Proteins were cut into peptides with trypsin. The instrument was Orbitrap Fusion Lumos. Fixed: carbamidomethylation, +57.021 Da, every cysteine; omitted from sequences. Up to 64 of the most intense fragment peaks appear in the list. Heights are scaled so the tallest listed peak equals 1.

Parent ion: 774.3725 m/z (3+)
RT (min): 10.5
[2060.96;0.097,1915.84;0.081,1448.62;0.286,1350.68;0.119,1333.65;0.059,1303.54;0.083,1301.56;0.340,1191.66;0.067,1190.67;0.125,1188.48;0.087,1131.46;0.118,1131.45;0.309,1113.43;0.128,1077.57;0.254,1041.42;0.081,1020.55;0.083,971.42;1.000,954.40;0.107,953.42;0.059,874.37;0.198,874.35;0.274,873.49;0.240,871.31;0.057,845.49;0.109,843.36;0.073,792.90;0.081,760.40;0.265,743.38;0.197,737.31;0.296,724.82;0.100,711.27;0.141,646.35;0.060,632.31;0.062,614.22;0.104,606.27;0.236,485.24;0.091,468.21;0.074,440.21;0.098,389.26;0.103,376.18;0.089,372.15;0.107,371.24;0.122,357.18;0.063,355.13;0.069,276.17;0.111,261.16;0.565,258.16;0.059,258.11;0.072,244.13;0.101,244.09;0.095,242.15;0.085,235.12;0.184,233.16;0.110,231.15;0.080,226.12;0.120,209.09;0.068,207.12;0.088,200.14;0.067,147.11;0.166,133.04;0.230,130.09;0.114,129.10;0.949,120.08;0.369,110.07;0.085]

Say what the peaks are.
147.11 -> y1, 261.16 -> y2, 376.18 -> y3, 606.27 -> y5, 737.31 -> y6, 874.37 -> y7, 971.42 -> y8, 1131.46 -> y9, 1301.56 -> y11, 1448.62 -> y12, 724.82 -> y12(2+), 276.17 -> b2, 646.35 -> b5, 760.40 -> b6, 873.49 -> b7, 1020.55 -> b8, 1077.57 -> b9, 1350.68 -> b11, 792.90 -> b13(2+), 2060.96 -> b17, 129.10 -> y1-H2O, 130.09 -> y1-NH3, 244.13 -> y2-NH3, 953.42 -> y8-H2O, 954.40 -> y8-NH3, 1113.43 -> y9-H2O, 1915.84 -> y16-NH3, 258.16 -> b2-H2O, 371.24 -> b3-H2O, 743.38 -> b6-NH3, 1333.65 -> b11-NH3, 845.49 -> a7, 207.12 -> internal-PH-CO, 235.12 -> internal-PH, 242.15 -> internal-IQ, 244.09 -> internal-EN, 258.11 -> internal-QE, 357.18 -> internal-ENI, 372.15 -> internal-QEN, 485.24 -> internal-IQEN, 711.27 -> internal-PHMTED, 110.07 -> immonium H, 120.08 -> immonium F, 133.04 -> immonium C(cam)

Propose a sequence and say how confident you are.
KFIQENIFGICPHMTEDNK
Estimated confidence: very high, 99%